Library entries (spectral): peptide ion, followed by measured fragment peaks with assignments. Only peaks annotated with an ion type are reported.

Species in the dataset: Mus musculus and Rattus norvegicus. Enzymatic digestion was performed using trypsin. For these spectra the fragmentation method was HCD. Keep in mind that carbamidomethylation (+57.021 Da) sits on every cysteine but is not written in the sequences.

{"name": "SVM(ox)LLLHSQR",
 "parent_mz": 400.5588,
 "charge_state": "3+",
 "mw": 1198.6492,
 "ms2": {"159.113": [100, "a2"], "640.352": [41, "y5"], "527.270": [33, "y4"], "390.211": [23, "y3"], "753.438": [23, "y6"], "175.120": [21, "y1"], "233.133": [20, "internal M(ox)L-CO"], "264.139": [15, "y4²⁺"], "374.213": [14, "internal M(ox)LL"], "110.072": [14, "H immonium"], "187.109": [13, "b2"], "199.182": [11, "internal LL-CO"], "261.128": [11, "internal M(ox)L"], "475.282": [9, "y8-CH4SO²⁺"], "433.766": [7, "y7²⁺"], "320.682": [6, "y5²⁺"], "507.286": [6, "y8²⁺"], "227.176": [6, "internal LL"], "473.285": [6, "internal VM(ox)LL"]}}
How sure: very strong, 99%